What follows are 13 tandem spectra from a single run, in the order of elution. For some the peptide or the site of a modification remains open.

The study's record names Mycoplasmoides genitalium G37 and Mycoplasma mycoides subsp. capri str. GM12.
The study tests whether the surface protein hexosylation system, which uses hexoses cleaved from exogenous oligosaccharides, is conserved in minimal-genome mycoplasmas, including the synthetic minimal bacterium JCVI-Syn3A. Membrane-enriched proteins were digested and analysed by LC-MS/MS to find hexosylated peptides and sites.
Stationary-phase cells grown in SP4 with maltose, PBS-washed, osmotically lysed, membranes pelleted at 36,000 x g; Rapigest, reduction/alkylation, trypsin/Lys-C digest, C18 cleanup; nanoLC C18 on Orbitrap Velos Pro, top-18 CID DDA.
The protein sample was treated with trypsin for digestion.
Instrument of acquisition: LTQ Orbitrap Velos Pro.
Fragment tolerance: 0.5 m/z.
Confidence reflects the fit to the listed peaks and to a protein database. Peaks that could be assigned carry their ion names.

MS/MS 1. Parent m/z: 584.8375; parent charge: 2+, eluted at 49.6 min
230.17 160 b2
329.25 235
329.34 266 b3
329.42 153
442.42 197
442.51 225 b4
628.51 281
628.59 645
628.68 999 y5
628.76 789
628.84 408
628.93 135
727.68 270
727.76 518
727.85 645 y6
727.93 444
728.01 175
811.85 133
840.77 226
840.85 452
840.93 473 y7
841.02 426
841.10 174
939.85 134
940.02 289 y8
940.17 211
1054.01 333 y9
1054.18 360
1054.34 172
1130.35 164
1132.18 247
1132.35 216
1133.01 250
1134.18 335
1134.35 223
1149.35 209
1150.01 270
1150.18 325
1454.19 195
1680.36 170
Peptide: DNVIVPLKDR, probability 0.60
Precursor neutral mass: 1167.660 Da

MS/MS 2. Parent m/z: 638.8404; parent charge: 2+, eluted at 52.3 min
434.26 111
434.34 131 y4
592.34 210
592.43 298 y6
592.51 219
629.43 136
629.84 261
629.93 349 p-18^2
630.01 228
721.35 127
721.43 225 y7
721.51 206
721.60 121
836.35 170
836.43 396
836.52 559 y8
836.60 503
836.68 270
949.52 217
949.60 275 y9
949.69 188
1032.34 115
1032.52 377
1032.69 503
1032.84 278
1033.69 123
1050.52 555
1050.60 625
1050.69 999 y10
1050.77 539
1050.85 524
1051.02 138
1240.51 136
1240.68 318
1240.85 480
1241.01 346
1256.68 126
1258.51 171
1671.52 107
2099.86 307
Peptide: ILTLDEGTTSAR, probability 0.90
Molecular formula: C53H93N15O21 | Calculated mass: 1275.6670 Da | Bond coverage: 6 of 11 | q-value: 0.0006 | Precursor neutral mass: 1275.666 Da

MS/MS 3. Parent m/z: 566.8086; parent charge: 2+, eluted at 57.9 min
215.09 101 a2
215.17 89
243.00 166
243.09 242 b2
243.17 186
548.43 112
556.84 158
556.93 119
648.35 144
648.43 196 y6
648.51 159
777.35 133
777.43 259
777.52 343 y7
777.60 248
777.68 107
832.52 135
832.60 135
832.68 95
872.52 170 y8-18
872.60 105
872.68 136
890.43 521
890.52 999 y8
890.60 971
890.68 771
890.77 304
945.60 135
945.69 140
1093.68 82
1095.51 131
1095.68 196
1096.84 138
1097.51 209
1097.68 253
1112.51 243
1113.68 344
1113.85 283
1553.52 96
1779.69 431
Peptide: LEIETSALEK, probability 0.70
Precursor neutral mass: 1131.603 Da

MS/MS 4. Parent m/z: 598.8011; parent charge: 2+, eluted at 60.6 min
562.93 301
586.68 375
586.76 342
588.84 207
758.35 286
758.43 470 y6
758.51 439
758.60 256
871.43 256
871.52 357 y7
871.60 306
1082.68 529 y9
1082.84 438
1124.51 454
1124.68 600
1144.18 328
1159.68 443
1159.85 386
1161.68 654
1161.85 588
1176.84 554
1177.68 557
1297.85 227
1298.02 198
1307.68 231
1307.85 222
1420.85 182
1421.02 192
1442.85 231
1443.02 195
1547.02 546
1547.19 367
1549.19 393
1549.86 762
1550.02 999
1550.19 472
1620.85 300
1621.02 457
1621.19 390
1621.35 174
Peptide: NPNIFYVDSK, probability 0.60
Precursor neutral mass: 1195.588 Da

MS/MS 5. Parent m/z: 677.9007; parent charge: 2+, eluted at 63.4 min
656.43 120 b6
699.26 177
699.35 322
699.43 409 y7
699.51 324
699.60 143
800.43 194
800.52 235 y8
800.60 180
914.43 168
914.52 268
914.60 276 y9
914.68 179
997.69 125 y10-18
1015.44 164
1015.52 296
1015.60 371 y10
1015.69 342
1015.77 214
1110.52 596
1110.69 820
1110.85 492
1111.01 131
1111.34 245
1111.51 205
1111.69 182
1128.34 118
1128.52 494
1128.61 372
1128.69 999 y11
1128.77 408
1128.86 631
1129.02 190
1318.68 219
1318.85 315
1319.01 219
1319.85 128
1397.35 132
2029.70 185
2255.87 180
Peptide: IILTNTPVAGVEK, probability 0.90
Molecular formula: C61H107N15O19 | Calculated mass: 1353.7868 Da | Bond coverage: 5 of 12 | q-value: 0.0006 | Precursor neutral mass: 1353.787 Da

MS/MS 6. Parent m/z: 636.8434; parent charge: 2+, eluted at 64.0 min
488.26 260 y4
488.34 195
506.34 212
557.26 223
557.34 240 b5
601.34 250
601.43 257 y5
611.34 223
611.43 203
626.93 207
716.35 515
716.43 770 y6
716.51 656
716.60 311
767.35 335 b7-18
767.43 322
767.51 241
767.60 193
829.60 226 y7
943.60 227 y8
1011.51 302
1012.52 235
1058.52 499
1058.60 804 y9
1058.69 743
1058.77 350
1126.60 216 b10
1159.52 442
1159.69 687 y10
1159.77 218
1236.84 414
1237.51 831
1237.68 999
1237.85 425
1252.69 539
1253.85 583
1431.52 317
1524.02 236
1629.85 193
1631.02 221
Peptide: ITDNLDLNLNK, probability 0.99
Molecular formula: C54H93N15O20 | Calculated mass: 1271.6721 Da | Bond coverage: 8 of 10 | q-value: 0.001 | Precursor neutral mass: 1271.672 Da

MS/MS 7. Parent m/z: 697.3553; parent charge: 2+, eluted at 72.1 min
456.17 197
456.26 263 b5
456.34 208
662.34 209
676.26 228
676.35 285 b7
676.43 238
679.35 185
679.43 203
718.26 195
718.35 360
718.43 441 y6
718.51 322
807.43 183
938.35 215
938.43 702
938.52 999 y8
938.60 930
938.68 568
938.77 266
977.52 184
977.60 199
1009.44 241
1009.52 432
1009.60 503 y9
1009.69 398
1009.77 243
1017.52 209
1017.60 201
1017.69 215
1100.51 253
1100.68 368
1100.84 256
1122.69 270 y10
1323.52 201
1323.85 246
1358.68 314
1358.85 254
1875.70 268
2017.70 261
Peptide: N[Deamidated]GVIAGYPM[Oxidation]IDVK, probability 0.75
Precursor neutral mass: 1392.696 Da

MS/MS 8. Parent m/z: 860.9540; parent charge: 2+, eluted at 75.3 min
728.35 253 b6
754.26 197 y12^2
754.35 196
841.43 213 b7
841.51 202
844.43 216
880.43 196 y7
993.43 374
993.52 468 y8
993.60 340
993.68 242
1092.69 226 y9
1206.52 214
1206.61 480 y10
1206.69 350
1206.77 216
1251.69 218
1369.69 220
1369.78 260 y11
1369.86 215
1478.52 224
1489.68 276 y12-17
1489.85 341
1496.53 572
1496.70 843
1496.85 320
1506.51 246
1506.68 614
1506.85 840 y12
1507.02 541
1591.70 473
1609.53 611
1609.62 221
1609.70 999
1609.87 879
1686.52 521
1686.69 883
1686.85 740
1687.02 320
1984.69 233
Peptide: ITHYNVLNTDVYLR, probability 0.90
Molecular formula: C78H121N21O23 | Calculated mass: 1719.8944 Da | Bond coverage: 6 of 13 | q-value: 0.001 | Precursor neutral mass: 1719.893 Da

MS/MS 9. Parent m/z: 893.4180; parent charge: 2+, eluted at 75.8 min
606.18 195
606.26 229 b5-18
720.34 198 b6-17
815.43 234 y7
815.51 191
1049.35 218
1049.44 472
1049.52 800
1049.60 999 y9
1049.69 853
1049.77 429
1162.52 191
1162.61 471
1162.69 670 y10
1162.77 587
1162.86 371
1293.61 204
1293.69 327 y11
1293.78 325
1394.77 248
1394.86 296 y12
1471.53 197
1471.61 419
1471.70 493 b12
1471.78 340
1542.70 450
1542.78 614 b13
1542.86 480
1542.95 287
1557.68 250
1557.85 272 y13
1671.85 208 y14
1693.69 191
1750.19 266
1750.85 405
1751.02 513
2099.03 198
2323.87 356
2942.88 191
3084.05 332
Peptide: [Carbamidomethyl]-GNYTMIFSHYAEAPK, probability 0.65
Precursor neutral mass: 1784.821 Da

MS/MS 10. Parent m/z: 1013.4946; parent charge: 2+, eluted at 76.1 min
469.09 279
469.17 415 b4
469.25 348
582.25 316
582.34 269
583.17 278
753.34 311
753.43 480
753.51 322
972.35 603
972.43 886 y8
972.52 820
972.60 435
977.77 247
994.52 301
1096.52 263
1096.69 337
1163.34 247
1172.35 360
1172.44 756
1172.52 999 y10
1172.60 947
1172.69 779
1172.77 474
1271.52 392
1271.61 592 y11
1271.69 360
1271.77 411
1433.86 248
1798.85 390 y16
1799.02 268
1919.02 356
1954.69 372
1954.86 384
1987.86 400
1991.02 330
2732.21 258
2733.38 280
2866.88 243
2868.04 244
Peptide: ILQNGDIVSIDAGC[Carbamidomethyl]MYQK with an M+1 precursor, probability 0.75
Precursor neutral mass: 2024.975 Da (M+1 peak)

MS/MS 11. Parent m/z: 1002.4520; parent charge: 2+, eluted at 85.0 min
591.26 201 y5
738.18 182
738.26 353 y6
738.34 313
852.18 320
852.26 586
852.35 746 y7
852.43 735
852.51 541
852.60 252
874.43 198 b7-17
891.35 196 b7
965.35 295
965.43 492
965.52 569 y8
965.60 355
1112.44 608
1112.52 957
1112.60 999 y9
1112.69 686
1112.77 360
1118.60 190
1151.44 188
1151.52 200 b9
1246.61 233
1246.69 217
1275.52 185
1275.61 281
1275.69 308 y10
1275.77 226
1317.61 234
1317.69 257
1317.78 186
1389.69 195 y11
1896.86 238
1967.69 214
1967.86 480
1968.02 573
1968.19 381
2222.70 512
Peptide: LQDEQNYFINFSEEAR with an M+1 precursor, probability 0.55; else LQ[Deamidated]DEQNYFINFSEEAR, probability 0.15; else LQDEQ[Deamidated]NYFINFSEEAR, probability 0.15
Precursor neutral mass: 2002.889 Da (M+1 peak)

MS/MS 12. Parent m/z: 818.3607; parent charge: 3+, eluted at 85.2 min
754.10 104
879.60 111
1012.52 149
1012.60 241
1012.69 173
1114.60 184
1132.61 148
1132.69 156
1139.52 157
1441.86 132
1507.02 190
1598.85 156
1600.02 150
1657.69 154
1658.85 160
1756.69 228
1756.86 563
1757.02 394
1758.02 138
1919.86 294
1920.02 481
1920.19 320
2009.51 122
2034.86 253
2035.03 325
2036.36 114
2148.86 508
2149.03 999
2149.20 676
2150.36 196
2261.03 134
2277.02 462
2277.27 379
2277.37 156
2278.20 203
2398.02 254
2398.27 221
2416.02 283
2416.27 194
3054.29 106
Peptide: unassigned
Precursor neutral mass: 2452.060 Da

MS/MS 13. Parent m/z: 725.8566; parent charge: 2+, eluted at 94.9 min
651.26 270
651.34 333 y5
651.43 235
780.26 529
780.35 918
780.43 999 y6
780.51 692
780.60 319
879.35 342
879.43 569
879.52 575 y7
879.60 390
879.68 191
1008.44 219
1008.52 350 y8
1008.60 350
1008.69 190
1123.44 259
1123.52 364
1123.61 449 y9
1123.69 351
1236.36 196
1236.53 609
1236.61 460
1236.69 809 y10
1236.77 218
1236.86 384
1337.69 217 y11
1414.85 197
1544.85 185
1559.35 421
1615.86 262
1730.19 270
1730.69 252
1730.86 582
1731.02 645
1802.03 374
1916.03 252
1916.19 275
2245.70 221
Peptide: ITLDEVEDDVFR, probability 0.90
Molecular formula: C63H99N15O24 | Calculated mass: 1449.6987 Da | Bond coverage: 7 of 11 | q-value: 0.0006 | Precursor neutral mass: 1449.699 Da